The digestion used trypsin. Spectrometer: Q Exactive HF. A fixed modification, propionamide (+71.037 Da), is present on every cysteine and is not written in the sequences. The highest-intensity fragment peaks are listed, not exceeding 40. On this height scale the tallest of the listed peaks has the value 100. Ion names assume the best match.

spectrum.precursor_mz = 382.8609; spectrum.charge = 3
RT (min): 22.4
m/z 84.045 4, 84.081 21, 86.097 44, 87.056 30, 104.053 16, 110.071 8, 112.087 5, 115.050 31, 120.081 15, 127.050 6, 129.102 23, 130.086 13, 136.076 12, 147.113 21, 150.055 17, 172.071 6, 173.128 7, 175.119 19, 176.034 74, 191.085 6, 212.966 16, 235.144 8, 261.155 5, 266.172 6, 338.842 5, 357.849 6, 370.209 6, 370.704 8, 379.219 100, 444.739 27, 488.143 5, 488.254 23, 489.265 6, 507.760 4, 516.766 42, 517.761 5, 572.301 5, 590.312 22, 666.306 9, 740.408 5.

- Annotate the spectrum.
  175.12 is y1+ +R | 266.17 is y4++ +SLR | 379.22 is y6++ +PE | 444.74 is y7++ +M | 488.25 is y8++ +S | 516.77 is y9++ +G | 115.05 is b2+ +GG | 172.07 is b3+ +G | 740.41 is y6-NH3+ | 370.21 is y6-H2O++ | 370.70 is y6-NH3++ | 507.76 is y9-H2O++ | 87.06 is a2+ | 84.05 is imm. E-H2O | 86.10 is imm. L/I | 104.05 is imm. M | 112.09 is imm. R-NH3

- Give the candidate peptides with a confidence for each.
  {"GGGSMPESLRR": 0.99}

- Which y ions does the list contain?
  y1, y4, y6, y7, y8 and y9.

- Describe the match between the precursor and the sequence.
  Using the theoretical m/z of 382.8610, one obtains an error of -0.2 ppm.

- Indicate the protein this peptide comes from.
  UDP-glucose 4-epimerase (GALE, Q3T105), residues 41 to 51.